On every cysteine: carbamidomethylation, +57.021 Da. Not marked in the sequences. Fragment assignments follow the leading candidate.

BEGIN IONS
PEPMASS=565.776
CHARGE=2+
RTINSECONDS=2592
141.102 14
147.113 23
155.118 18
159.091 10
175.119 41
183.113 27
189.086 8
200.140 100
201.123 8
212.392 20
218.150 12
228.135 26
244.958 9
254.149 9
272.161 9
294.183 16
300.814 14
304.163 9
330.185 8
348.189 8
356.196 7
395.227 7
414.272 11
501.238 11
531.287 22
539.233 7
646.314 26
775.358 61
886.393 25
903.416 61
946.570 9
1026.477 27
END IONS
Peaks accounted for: 175.119 (y1), 304.163 (y2), 531.287 (y4), 646.314 (y5), 775.358 (y6), 903.416 (y7), 228.135 (b2), 356.196 (b3), 886.393 (y7-NH3), 200.140 (a2)
Sequences that fit: {"NLQEDNLER": "high, 99%"}
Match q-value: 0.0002

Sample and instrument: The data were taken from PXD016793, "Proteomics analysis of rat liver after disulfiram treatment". Taxonomy: Rattus norvegicus. Experimental condition: strain: Sprague-Dawley; material: liver; treatment: none (standard diet alone); dose: 0 mg/kg body weight; medium: standard diet; time: 12 weeks. Peptides were generated by digestion with trypsin. Fragmentation was carried out by HCD, with Q Exactive as the instrument.